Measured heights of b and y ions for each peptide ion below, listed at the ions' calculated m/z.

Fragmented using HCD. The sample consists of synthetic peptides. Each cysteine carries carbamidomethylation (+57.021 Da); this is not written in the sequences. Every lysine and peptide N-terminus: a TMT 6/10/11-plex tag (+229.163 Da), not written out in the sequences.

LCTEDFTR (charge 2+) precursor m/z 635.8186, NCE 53
175.119 999 y1
276.167 110 y2
343.254 470 b1
423.235 300 y3
503.285 190 b2
538.262 40 y4
604.333 50 b3
733.375 30 b4
848.402 50 b5

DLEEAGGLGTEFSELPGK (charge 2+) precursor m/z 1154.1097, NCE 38
345.197 270 b1
376.276 160 y1
433.297 50 y2
458.281 120 b2
530.350 999 y3
587.324 230 b3
643.434 170 y4
716.366 270 b4
772.477 30 y5
787.404 150 b5
844.425 100 b6
859.509 60 y6
901.446 180 b7
1006.577 40 y7
1014.531 100 b8
1071.552 50 b9
1135.620 20 y8
1172.600 30 b10
1293.689 30 y10
1301.642 60 b11
1448.711 20 b12
1520.816 10 y13
1535.743 10 b13
1664.785 30 b14
1777.869 10 b15

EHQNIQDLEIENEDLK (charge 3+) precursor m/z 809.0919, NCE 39
248.639 30 b2 2+
312.669 250 b3 2+
359.213 130 b1
369.690 979 b4 2+
376.276 410 y1
426.232 340 b5 2+
489.360 509 y2
490.262 190 b6 2+
496.272 400 b2
547.775 999 b7 2+
604.387 200 y3
624.330 230 b3
668.838 100 b9 2+
733.429 140 y4
738.373 330 b4
847.472 190 y5
851.457 200 b5
976.515 140 y6
979.516 50 b6
1089.599 80 y7
1094.543 110 b7
1207.627 30 b8
1218.641 40 y8
1331.726 10 y9
1336.669 30 b9

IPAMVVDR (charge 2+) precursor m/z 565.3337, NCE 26
175.119 430 y1
343.254 779 b1
394.210 20 y7 2+
511.344 10 b3
642.385 60 b4
690.360 20 y6
741.453 90 b5
787.413 999 y7
840.521 70 b6
955.548 370 b7